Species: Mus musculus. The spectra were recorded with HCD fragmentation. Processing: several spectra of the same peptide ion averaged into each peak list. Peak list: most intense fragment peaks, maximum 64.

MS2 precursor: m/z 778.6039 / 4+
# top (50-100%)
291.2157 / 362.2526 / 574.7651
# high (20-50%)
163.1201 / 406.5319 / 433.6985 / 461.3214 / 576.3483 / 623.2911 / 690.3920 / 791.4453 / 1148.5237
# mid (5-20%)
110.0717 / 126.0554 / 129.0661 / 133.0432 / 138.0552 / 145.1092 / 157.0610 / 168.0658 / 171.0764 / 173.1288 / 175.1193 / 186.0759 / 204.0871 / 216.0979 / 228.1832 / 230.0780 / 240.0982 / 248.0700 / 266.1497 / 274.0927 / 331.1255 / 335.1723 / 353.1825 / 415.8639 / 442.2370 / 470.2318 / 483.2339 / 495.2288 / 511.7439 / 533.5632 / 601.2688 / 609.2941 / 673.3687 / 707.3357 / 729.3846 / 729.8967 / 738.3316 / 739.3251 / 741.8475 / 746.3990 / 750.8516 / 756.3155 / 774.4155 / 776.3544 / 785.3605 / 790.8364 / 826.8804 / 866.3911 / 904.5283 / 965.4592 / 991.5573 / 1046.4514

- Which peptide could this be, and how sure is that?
  (+144.10)-GMHMHQVGGS(+79.97)PPASSTSSC(+57.02)SLTNDVAK(+144.10) 99%

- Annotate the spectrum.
  y2 at 362.2526, y1 at 291.2157, b10-H3PO4 2+ at 574.7651, y3 at 461.3214, y6 at 791.4453, y5 at 690.3920, b11-H3PO4 2+ at 623.2911, b10-H3PO4 at 1148.5237, y4 at 576.3483, b6 2+ at 433.6985, b13-H3PO4 2+ at 707.3357, whole tag at 145.1092, b7 at 965.4592, b5 at 738.3316, b6 at 866.3911, b3 at 470.2318, int TND at 331.1255, b4 at 601.2688, b7 2+ at 483.2339, y8 at 991.5573, C(cam) immonium at 133.0432, b14-H2O 2+ at 790.8364, H immonium at 110.0717, y7 at 904.5283, y6-NH3 at 774.4155, b14 3+ at 533.5632, y5-NH3 at 673.3687, b14-H3PO4 2+ at 750.8516, int ND at 230.0780, int TN at 216.0979, b8 2+ at 511.7439, int PPA at 266.1497, b5 isotope at 739.3251, int PPAS at 353.1825, a3 at 442.2370, int SC(+57.02) at 248.0700